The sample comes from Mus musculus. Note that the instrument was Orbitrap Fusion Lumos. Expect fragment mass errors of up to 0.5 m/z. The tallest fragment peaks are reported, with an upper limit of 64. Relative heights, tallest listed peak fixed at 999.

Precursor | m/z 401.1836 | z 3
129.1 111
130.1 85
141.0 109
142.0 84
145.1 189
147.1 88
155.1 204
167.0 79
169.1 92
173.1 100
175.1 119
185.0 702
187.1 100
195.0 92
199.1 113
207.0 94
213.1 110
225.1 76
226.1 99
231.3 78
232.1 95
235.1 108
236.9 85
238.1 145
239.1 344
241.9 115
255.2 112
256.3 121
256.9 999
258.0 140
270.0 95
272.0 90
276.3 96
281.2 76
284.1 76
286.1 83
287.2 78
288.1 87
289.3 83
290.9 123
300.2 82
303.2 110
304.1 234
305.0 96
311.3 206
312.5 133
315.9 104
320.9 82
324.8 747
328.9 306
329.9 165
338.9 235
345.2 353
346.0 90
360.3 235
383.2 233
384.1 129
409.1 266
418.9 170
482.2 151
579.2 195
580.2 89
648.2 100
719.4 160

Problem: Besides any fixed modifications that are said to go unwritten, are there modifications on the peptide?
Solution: Yes. What should be reported: phosphorylation on S6.

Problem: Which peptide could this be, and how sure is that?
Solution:
* ATDPAS(+79.97)PHIGR	confident

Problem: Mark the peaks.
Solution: a2+ = 145.1, b2+ or y3++ = 173.1, y1+ = 175.1, y2+ = 232.1, b3-H2O+ = 270.0, y5-H2O++ = 281.2, b3+ = 288.1, y6-H3PO4++ = 324.8, y3+ = 345.2, y4+ = 482.2, y5+ = 579.2, y5+ isotope = 580.2